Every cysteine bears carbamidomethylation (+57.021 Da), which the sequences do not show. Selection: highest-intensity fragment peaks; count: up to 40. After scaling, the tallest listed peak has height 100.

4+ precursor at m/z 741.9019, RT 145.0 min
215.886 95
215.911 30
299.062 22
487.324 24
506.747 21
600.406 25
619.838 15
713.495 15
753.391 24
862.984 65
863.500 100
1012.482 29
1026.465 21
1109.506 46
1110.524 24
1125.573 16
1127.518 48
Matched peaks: 487.32 is y4; 600.41 is y5 +I; 713.50 is y6 +I; 862.98 is y15++; 1127.52 is b10; 1109.51 is b10-H2O
Peptide matches:
1) IDGVLHEFDTIPGVREDVMQIILNIK	0.60
2) something unlisted	0.40
Precursor neutral mass: 2963.578 Da

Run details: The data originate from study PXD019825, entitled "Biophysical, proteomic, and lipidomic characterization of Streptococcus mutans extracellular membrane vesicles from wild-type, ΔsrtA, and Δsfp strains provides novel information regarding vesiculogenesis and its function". Species sampled: Streptococcus mutans serotype C. Experimental condition: material: cytoplasmic membrane; medium: Terleckyj defined medium; genotype: sfp deletion. Peptides were generated by digestion with trypsin. The instrument was Q Exactive HF.